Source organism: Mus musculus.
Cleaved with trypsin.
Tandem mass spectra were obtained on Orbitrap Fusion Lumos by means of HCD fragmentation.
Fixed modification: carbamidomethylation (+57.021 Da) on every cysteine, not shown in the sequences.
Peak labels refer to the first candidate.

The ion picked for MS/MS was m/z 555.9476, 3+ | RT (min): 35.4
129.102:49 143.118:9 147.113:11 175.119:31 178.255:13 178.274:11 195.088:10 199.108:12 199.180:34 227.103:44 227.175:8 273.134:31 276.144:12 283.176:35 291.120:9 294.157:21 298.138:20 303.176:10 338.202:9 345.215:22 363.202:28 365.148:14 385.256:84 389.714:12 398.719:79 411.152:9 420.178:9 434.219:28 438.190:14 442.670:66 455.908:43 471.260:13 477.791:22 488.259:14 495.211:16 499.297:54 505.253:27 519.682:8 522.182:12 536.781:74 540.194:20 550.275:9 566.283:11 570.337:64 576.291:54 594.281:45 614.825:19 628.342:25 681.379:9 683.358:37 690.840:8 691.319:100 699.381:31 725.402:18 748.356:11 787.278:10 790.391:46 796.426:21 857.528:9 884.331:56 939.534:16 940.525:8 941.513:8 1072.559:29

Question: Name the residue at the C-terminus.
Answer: That is arginine (R).

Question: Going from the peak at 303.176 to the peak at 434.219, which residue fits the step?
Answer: They sit 131.043 apart, and that matches methionine (M) (residue mass 131.040).

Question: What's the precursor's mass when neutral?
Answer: 1664.821 Da, the result of (m/z minus 1.00728) times 3.

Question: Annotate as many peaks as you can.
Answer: [(175.119, "y(1) +R"), (303.176, "y(3) +AG"), (434.219, "y(4) +M"), (505.253, "y(5) +A"), (576.291, "y(6) +A"), (790.391, "y(8) +VD"), (1072.559, "y(11) +PGK"), (536.781, "y(11)++"), (614.825, "y(13)++ +GV"), (683.358, "y(14)++ +H"), (455.908, "y(14)+++"), (438.190, "b(3) +NWH"), (495.211, "b(4) +G"), (594.281, "b(5) +V"), (691.319, "b(6) +P"), (748.356, "b(7) +G"), (488.259, "b(9)++ +KV"), (420.178, "b(3)-H2O"), (273.134, "a(2)"), (566.283, "a(5)"), (550.275, "precursor-NH3+++"), (283.176, "int PGK"), (294.157, "int HGV")]

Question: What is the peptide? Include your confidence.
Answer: NWHGVPGKVDAAMAGR
How sure: secure, 99%
Could also be: -